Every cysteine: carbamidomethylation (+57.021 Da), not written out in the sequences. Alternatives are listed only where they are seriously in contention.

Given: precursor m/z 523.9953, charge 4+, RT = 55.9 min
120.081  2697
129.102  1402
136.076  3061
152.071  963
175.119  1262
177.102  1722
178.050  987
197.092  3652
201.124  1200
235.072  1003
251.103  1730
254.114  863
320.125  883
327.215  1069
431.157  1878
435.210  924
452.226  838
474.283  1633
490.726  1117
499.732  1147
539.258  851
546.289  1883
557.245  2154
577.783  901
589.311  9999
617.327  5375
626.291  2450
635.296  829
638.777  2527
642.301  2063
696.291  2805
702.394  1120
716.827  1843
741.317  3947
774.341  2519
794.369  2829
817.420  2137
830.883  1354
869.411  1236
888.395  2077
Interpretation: RIGFDLDYDEKDSSYNR
Estimated confidence: near certain
Mods: none
Formula: C90H133N25O33
Intensity explained: 56%
Bond coverage: 13 of 16
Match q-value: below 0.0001
Measured neutral mass: 2091.952 Da
Annotated peaks: imm. F = 120.08, imm. Y = 136.08, y_1 = 175.12, int SY = 251.10, int GFD = 320.13, b_3 = 327.22, y_7^2 = 435.21, y_3 = 452.23, b_4 = 474.28, y_8-H2O^2 = 490.73, y_8^2 = 499.73, y_4 = 539.26, y_9^2 = 557.25, b_5 = 589.31, y_5 = 626.29, y_10^2 = 638.78, y_11^2 = 696.29, b_6 = 702.39, y_6 = 741.32, b_7 = 817.42, y_7 = 869.41

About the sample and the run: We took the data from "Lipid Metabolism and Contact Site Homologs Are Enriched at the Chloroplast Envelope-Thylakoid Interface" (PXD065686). Origin (species): Lathyrus oleraceus. Experimental condition: material: chloroplast membrane fraction; extract: sucrose gradient membrane fraction, in-gel tryptic digest. The peptides result from digestion with trypsin. Note that the instrument was Orbitrap Eclipse.